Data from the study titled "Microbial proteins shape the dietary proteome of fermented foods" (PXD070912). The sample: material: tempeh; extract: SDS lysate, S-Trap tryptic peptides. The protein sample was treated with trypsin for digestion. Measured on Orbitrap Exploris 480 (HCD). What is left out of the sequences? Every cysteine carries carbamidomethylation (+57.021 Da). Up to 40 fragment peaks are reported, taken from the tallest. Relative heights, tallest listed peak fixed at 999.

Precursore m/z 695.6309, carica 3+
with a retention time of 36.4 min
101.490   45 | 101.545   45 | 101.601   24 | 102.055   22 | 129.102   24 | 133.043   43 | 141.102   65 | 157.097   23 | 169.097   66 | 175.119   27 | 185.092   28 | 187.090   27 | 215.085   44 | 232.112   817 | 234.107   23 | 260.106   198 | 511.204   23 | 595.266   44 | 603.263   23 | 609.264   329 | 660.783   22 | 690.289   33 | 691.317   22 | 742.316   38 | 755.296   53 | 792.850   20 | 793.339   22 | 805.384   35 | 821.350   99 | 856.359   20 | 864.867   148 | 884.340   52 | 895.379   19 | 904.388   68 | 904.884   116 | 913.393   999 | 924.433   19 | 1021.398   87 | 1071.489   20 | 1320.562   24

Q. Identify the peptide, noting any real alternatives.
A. CVPSGTYGNKHECPCYR
Reliability: near certain, 99%

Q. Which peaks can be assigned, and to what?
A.
102.06 imm. E
133.04 a1
157.10 internal PS-CO
175.12 y1
185.09 internal PS
232.11 a2
260.11 b2
511.20 y7²⁺
595.27 y4
609.26 y15³⁺
660.78 y10²⁺
742.32 y11²⁺
755.30 y5
821.35 y13²⁺
856.36 y14-NH3²⁺
864.87 y14²⁺
884.34 y6
904.39 y15-H2O²⁺
904.88 y15-NH3²⁺
913.39 y15²⁺
1021.40 y7
1320.56 y10